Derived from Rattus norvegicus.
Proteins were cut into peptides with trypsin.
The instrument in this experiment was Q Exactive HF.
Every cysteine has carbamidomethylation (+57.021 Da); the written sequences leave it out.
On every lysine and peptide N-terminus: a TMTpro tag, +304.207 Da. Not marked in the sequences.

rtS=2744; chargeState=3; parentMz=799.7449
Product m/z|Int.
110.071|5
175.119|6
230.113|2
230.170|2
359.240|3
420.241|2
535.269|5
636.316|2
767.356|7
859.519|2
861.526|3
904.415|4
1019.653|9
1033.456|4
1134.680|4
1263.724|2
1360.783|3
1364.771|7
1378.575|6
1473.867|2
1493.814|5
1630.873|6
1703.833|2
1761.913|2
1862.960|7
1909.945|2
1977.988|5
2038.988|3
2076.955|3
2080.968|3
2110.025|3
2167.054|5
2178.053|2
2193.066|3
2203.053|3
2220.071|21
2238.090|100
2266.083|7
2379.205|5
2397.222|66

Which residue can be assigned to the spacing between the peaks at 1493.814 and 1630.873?
The step is 137.059; histidine (H) has residue mass 137.059 and matches it.

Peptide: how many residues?
Its length is 15 residues.

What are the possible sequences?
DDTMHETEDVKEAIR
Match confidence: confident
Not ruled out: none found

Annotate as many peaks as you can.
110.07 imm. H
175.12 y1
359.24 y3
420.24 b1
535.27 b2
636.32 b3
767.36 b4
904.42 b5
1019.65 y6
1033.46 b6
1134.68 y7
1263.72 y8
1364.77 y9
1378.58 b9
1493.81 y10
1630.87 y11
1761.91 y12
1862.96 y13
1909.95 b11
1977.99 y14
2038.99 b12
2110.03 b13
2397.22 precursor